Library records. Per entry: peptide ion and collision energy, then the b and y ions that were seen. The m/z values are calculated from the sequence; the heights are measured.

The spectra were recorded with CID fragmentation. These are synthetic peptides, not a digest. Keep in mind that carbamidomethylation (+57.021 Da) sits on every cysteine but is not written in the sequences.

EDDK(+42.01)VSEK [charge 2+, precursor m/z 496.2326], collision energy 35
Peak: 147.113, Intensity: 5 [y1]
Peak: 245.077, Intensity: 2 [b2]
Peak: 276.155, Intensity: 8 [y2]
Peak: 316.684, Intensity: 1 [y5^2]
Peak: 358.659, Intensity: 9 [b6^2]
Peak: 360.104, Intensity: 3 [b3]
Peak: 363.187, Intensity: 100 [y3]
Peak: 374.198, Intensity: 7 [y6^2]
Peak: 423.180, Intensity: 2 [b7^2]
Peak: 431.711, Intensity: 7 [y7^2]
Peak: 462.256, Intensity: 43 [y4]
Peak: 530.209, Intensity: 5 [b4]
Peak: 629.278, Intensity: 5 [b5]
Peak: 632.361, Intensity: 6 [y5]
Peak: 716.310, Intensity: 2 [b6]
Peak: 747.388, Intensity: 8 [y6]
Peak: 845.352, Intensity: 5 [b7]
Peak: 862.415, Intensity: 3 [y7]

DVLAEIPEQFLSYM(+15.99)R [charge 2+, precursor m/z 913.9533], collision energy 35
Peak: 322.154, Intensity: 1 [y2]
Peak: 328.187, Intensity: 3 [b3]
Peak: 399.224, Intensity: 5 [b4]
Peak: 485.218, Intensity: 5 [y3]
Peak: 528.266, Intensity: 22 [b5]
Peak: 572.250, Intensity: 23 [y4]
Peak: 593.782, Intensity: 4 [y9^2]
Peak: 641.350, Intensity: 33 [b6]
Peak: 650.324, Intensity: 2 [y10^2]
Peak: 685.334, Intensity: 5 [y5]
Peak: 750.364, Intensity: 3 [y12^2]
Peak: 806.906, Intensity: 7 [y13^2]
Peak: 832.402, Intensity: 6 [y6]
Peak: 960.461, Intensity: 3 [y7]
Peak: 995.504, Intensity: 3 [b9]
Peak: 1089.503, Intensity: 2 [y8]
Peak: 1142.573, Intensity: 6 [b10]
Peak: 1186.556, Intensity: 100 [y9]
Peak: 1255.657, Intensity: 18 [b11]
Peak: 1299.640, Intensity: 15 [y10]
Peak: 1342.689, Intensity: 4 [b12]
Peak: 1428.683, Intensity: 6 [y11]
Peak: 1499.720, Intensity: 2 [y12]
Peak: 1505.752, Intensity: 1 [b13]

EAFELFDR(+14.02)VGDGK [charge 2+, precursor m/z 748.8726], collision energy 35
Peak: 319.161, Intensity: 6 [y3]
Peak: 348.155, Intensity: 8 [b3]
Peak: 376.183, Intensity: 14 [y4]
Peak: 380.701, Intensity: 1 [y7^2]
Peak: 454.235, Intensity: 3 [y8^2]
Peak: 475.251, Intensity: 13 [y5]
Peak: 477.198, Intensity: 9 [b4]
Peak: 510.777, Intensity: 10 [y9^2]
Peak: 511.751, Intensity: 1 [b8^2]
Peak: 561.285, Intensity: 1 [b9^2]
Peak: 575.299, Intensity: 11 [y10^2]
Peak: 590.282, Intensity: 9 [b5]
Peak: 645.368, Intensity: 76 [y6]
Peak: 648.833, Intensity: 39 [y11^2]
Peak: 675.820, Intensity: 7 [b12^2]
Peak: 684.351, Intensity: 18 [y12^2]
Peak: 737.350, Intensity: 6 [b6]
Peak: 760.395, Intensity: 21 [y7]
Peak: 852.377, Intensity: 19 [b7]
Peak: 907.463, Intensity: 66 [y8]
Peak: 1020.547, Intensity: 40 [y9]
Peak: 1022.494, Intensity: 14 [b8]
Peak: 1121.563, Intensity: 27 [b9]
Peak: 1149.590, Intensity: 13 [y10]
Peak: 1178.584, Intensity: 12 [b10]
Peak: 1293.611, Intensity: 100 [b11]
Peak: 1296.658, Intensity: 4 [y11]
Peak: 1350.632, Intensity: 11 [b12]

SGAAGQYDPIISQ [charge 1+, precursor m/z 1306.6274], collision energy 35
Peak: 472.215, Intensity: 2 [b6]
Peak: 557.329, Intensity: 19 [y5]
Peak: 635.278, Intensity: 3 [b7]
Peak: 672.356, Intensity: 6 [y6]
Peak: 750.305, Intensity: 22 [b8]
Peak: 835.420, Intensity: 4 [y7]
Peak: 960.442, Intensity: 39 [b10]
Peak: 963.478, Intensity: 1 [y8]
Peak: 1020.500, Intensity: 7 [y9]
Peak: 1073.526, Intensity: 100 [b11]
Peak: 1091.537, Intensity: 4 [y10]
Peak: 1160.558, Intensity: 43 [b12]
Peak: 1162.574, Intensity: 3 [y11]